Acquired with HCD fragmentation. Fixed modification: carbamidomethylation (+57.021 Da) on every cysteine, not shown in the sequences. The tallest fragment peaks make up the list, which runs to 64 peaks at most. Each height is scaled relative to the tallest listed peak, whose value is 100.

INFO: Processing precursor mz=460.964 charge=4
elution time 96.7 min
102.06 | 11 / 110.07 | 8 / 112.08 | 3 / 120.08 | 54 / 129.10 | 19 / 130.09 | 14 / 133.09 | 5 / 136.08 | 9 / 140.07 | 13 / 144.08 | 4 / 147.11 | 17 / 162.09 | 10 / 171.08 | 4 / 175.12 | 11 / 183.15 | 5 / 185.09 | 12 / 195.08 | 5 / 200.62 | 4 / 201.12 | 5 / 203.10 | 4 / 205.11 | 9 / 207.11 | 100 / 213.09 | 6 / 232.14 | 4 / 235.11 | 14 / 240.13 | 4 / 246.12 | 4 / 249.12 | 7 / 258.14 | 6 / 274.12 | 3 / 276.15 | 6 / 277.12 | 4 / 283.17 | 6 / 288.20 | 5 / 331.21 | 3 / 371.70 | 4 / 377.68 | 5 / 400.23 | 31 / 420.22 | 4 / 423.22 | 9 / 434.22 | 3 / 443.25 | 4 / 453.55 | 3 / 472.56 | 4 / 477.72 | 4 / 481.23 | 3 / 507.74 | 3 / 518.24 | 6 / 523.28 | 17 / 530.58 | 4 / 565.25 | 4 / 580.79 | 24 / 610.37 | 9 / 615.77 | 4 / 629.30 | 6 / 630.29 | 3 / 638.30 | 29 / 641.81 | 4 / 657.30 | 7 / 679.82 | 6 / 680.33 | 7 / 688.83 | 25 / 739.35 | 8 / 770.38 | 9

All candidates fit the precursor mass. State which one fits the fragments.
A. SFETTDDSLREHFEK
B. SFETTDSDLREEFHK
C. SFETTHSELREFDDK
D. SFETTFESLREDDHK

Option A, SFETTDDSLREHFEK. Count of matched b and y ions: 9 for A, 7 for B, 5 for C and 5 for D.

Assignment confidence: 0.99
Peak labels:
| m/z | ion |
|---|---|
| 102.06 | imm(E) |
| 110.07 | imm(H) |
| 120.08 | imm(F) |
| 129.10 | y1-H2O |
| 130.09 | y1-NH3 |
| 147.11 | y1 |
| 185.09 | int. TT-H2O |
| 201.12 | int. SL |
| 203.10 | int. TT |
| 207.11 | a2 |
| 235.11 | b2 |
| 249.12 | int. FE-CO |
| 258.14 | y2-H2O |
| 276.15 | y2 |
| 277.12 | int. FE |
| 423.22 | y3 |
| 523.28 | y8^2 |
| 580.79 | y9^2 |
| 629.30 | y10-H2O^2 |
| 638.30 | y10^2 |
| 679.82 | y11-H2O^2 |
| 680.33 | y11-H2O^2 isotope |
| 688.83 | y11^2 |
| 739.35 | y12^2 |